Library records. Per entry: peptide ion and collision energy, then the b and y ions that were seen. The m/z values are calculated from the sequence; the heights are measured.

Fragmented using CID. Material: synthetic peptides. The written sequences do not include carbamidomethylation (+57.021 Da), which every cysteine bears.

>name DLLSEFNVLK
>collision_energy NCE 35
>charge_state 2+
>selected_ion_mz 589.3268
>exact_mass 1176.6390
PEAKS
229.12 [310] <b2>
260.20 [60] <y2>
342.20 [280] <b3>
359.27 [40] <y3>
375.21 [20] <y6++>
429.23 [120] <b4>
473.31 [90] <y4>
475.27 [300] <y8++>
531.81 [10] <y9++>
558.28 [110] <b5>
620.38 [280] <y5>
705.35 [60] <b6>
749.42 [210] <y6>
819.39 [50] <b7>
836.45 [999] <y7>
918.46 [110] <b8>
949.54 [589] <y8>
1031.54 [140] <b9>

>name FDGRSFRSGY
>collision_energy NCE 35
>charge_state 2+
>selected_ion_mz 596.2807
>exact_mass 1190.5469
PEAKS
182.08 [279] <y1>
239.10 [103] <y2>
263.10 [88] <b2>
320.12 [44] <b3>
326.13 [88] <y3>
355.67 [44] <b6++>
358.67 [15] <y6++>
433.72 [250] <b7++>
436.72 [59] <y7++>
465.23 [558] <y8++>
476.23 [162] <b4>
477.23 [206] <b8++>
482.24 [191] <y4>
505.74 [999] <b9++>
522.75 [59] <y9++>
563.26 [73] <b5>
629.30 [176] <y5>
710.33 [88] <b6>
716.34 [543] <y6>
929.46 [44] <y8>
1010.48 [514] <b9>

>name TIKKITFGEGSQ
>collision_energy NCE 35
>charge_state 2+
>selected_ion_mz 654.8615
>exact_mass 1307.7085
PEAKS
215.14 [70] <b2>
234.11 [60] <y2>
291.13 [110] <y3>
343.23 [50] <b3>
416.77 [20] <b7++>
420.17 [50] <y4>
471.33 [170] <b4>
477.19 [330] <y5>
483.75 [20] <y9++>
509.80 [70] <b9++>
538.31 [130] <b10++>
547.80 [999] <y10++>
581.83 [240] <b11++>
584.41 [450] <b5>
604.34 [90] <y11++>
624.26 [410] <y6>
685.46 [260] <b6>
725.31 [410] <y7>
832.53 [370] <b7>
838.39 [150] <y8>
889.55 [80] <b8>
966.49 [390] <y9>
1018.59 [310] <b9>
1075.61 [120] <b10>
1094.58 [350] <y10>
1162.65 [260] <b11>